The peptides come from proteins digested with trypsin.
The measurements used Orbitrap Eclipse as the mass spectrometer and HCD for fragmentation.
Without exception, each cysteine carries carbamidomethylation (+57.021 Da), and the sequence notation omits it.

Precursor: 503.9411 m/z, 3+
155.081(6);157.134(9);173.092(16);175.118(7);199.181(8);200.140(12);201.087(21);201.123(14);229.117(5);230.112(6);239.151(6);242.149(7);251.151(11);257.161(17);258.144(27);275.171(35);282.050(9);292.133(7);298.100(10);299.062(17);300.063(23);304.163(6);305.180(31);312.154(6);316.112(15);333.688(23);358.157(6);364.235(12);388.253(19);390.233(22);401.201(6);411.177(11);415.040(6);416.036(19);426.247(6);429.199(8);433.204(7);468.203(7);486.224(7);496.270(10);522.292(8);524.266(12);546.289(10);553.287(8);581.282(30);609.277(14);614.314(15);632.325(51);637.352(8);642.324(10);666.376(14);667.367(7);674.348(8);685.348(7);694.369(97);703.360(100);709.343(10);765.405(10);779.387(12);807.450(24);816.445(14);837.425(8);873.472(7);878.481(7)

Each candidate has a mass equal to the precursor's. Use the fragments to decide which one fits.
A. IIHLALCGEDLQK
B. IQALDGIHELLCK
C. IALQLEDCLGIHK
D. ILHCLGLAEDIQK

It's D: ILHCLGLAEDIQK.

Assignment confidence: 0.99
Fragment assignments: [(173.092, "int AE-CO"), (199.181, "a2+"), (201.087, "int AE"), (201.123, "int DI-CO"), (229.117, "int DI"), (242.149, "int IQ"), (251.151, "int LH"), (257.161, "y2-H2O+"), (258.144, "y2-NH3+"), (275.171, "y2+"), (316.112, "int AED"), (364.235, "b3+"), (388.253, "y3+"), (411.177, "int LHC"), (429.199, "int LAED"), (468.203, "int HCLG"), (496.270, "a4+"), (524.266, "b4+"), (614.314, "y5-H2O+"), (632.325, "y5+"), (637.352, "b5+"), (642.324, "y11++"), (666.376, "a6+"), (685.348, "y6-H2O+"), (694.369, "b6+"), (703.360, "y6+"), (807.450, "b7+"), (816.445, "y7+"), (873.472, "y8+"), (878.481, "b8+")]